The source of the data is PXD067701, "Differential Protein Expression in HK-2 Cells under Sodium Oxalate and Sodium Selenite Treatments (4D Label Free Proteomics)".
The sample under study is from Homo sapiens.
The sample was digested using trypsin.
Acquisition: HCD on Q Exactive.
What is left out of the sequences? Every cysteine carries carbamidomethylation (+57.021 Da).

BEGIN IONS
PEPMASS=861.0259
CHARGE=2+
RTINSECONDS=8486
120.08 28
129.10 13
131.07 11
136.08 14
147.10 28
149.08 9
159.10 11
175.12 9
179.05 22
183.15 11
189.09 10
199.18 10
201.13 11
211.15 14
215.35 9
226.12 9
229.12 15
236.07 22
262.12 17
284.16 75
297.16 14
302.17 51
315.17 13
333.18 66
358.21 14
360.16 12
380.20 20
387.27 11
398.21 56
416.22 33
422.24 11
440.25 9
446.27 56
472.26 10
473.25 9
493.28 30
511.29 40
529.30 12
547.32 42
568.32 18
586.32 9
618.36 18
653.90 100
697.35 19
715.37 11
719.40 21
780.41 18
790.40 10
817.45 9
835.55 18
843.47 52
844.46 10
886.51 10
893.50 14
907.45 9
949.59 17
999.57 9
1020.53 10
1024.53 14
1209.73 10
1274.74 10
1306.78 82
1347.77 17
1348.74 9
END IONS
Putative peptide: TSLIPPILTTLVNPNK - 0.99
Mods: none
Calculated mass: 1720.0135 Da
Precursor error: +13.8 ppm
Matched intensity: 29%
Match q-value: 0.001
From protein: NADH-ubiquinone oxidoreductase chain 5 (MT-ND5, P03915)
Residues: 13-28
Neutral mass: 1720.037 Da
Peptide ends: one end was not made by the enzyme
Explained peaks: 358.21 [y3], 472.26 [y4], 886.51 [y8], 999.57 [y9], 1209.73 [y11], 1306.78 [y12], 653.90 [y12²⁺], 189.09 [b2], 302.17 [b3], 835.55 [b8], 129.10 [y1-H2O], 284.16 [b3-H2O]